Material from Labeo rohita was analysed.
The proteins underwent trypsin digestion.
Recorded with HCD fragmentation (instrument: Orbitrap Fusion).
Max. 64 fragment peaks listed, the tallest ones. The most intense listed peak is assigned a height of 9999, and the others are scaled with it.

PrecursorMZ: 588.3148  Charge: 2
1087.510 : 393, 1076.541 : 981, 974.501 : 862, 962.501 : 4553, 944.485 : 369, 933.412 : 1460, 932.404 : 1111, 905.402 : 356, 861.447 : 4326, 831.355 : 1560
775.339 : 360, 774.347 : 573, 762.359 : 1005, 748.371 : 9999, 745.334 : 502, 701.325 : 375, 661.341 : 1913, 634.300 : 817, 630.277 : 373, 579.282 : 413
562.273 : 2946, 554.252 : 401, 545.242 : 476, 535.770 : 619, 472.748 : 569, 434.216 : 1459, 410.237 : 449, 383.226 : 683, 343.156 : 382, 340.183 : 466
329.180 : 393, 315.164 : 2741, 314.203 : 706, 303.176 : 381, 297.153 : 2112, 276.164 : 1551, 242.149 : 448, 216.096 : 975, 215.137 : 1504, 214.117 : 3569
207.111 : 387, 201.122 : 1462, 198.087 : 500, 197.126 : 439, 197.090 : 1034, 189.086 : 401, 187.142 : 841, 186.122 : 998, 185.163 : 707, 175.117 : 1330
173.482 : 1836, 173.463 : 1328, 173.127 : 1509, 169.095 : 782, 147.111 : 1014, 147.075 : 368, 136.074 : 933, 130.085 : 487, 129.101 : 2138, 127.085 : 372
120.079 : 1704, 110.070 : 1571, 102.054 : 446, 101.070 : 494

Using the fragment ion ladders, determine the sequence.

Precursor neutral mass is 1174.615 Da (m/z 588.3148, charge state 2+).

y series, C-terminal residue first, counted from water plus a proton (19.018):
y1 175.117: +156.099 = R
y2 303.176: +128.059 = Q
y3 434.216: +131.040 = M
y4 562.273: +128.057 = Q
y5 661.341: +99.068 = V
y6 748.371: +87.030 = S
y7 861.447: +113.076 = L/I
y8 962.501: +101.054 = T
y9 1076.541: +114.040 = N
Subtracting the last y ion from MH+: 99.08 = V

b series | from N-terminus | start H+ (1.007):
b2 214.117: +213.110 = a gap consistent with G + R, or N + V
b3 315.164: +101.047 = T

This spectrum was matched to VNTLSVQMQR, which has a computed mass of 1174.613 Da. The steps do not tell L from I, so the letters chosen there are not shown by the ladders.

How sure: firm
Fragment assignments: 101.070: Q immonium; 175.117: y1; 186.122: a2; 187.142: int. TL-CO; 197.090: b2-NH3; 197.126: int. TL-H2O; 198.087: int. NT-H2O; 214.117: b2; 215.137: int. TL; 216.096: int. NT; 297.153: b3-H2O; 303.176: y2; 315.164: b3; 329.180: int. NTL; 410.237: b4-H2O; 434.216: y3; 472.748: y8-H2O 2+; 545.242: y4-NH3; 562.273: y4; 661.341: y5; 748.371: y6; 861.447: y7; 944.485: y8-H2O; 962.501: y8; 1076.541: y9
Probable second peptide in the scan: SLLVQAEGTEK [z=2] - 147.111: y1; 201.122: b2; 314.203: b3; 634.300: y6; 762.359: y7; 974.501: y9